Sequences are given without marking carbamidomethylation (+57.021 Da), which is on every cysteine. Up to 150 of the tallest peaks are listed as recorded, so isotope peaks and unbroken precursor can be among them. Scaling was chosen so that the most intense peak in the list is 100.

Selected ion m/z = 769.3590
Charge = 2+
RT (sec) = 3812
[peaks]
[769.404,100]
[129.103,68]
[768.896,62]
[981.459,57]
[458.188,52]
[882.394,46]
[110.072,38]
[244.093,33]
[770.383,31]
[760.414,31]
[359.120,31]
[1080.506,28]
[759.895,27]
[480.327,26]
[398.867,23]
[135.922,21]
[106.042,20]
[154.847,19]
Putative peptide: N[Deamidated]GADVVVNYSGNEAK (confidence 0.90)
PTMs: deamidation on N1
Formula: C64H100N18O26
Monoisotopic mass: 1536.7056 Da
Mass error: -1.4 ppm
Bonds covered: 5 of 14
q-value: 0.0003
Protein match: 3-oxoacyl-[acyl-carrier-protein] reductase (BATR1942_05750, A0ABN3Z7Z1)
Residues: 27-41
Observed mass: 1536.703 Da
Stretches of unproven order: N1-A3, N8-K15
Peak identities:
129.103	y1-H2O
244.093	b3
359.120	b4
458.188	b5
882.394	y8
981.459	y9

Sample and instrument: Species: Bacillus atrophaeus ATCC 9372. Recorded for this sample: strain: ATCC 9372; material: spores; extract: SDS-PAGE single band, trypsin digest. Protease used: trypsin. MS used: Q Exactive HF.